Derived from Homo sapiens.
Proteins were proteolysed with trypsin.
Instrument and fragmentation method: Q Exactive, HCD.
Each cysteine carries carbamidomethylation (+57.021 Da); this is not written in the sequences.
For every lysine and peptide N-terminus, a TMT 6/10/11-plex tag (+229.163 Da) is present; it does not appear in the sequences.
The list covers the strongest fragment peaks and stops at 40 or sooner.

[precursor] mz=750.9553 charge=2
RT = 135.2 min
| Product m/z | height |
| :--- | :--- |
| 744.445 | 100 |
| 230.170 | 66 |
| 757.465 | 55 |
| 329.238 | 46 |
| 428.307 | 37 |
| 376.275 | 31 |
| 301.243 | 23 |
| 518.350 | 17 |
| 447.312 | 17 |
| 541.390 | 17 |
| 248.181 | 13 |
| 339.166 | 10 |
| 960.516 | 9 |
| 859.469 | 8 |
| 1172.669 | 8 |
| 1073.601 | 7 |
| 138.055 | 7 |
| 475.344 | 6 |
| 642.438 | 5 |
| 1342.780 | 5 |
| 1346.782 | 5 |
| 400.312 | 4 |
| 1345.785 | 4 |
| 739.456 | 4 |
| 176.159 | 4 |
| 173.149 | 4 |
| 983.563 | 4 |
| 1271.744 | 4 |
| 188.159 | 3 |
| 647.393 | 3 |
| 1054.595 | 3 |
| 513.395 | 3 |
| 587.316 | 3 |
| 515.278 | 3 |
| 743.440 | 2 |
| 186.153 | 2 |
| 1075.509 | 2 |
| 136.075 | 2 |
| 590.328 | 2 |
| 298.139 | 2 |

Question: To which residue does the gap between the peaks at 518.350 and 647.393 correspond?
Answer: Observed difference: 129.043. Matching residue: glutamate (E). Residue mass: 129.043.

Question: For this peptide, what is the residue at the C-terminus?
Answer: Lysine [K].

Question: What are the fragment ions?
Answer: y1 = 376.275, y2 = 447.312, y3 = 518.350, y4 = 647.393, y5 = 744.445, y6 = 859.469, y7 = 960.516, y8 = 1073.601, y9 = 1172.669, b1 = 329.238, b2 = 428.307, b3 = 541.390, b4 = 642.438, b5 = 757.465, b7 = 983.563, b8 = 1054.595, b5-H2O = 739.456, a1 = 301.243, a2 = 400.312, a3 = 513.395, int(PEA) = 298.139, whole tag = 230.170

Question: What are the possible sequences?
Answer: VVLTDPEAAK
How sure: 0.99
Competing matches: none found

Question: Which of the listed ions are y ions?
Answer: y1, y2, y3, y4, y5, y6, y7, y8 and y9.

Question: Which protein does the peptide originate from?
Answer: Lysosomal acid glucosylceramidase (GBA1, P04062), residues 333 to 342.

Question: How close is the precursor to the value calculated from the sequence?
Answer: Compared with the calculated m/z (750.9555), the error amounts to -0.3 ppm.

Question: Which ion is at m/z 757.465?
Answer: The m/z 757.465 peak is b5, meaning the first 5 residues (VVLTD), charge 1+.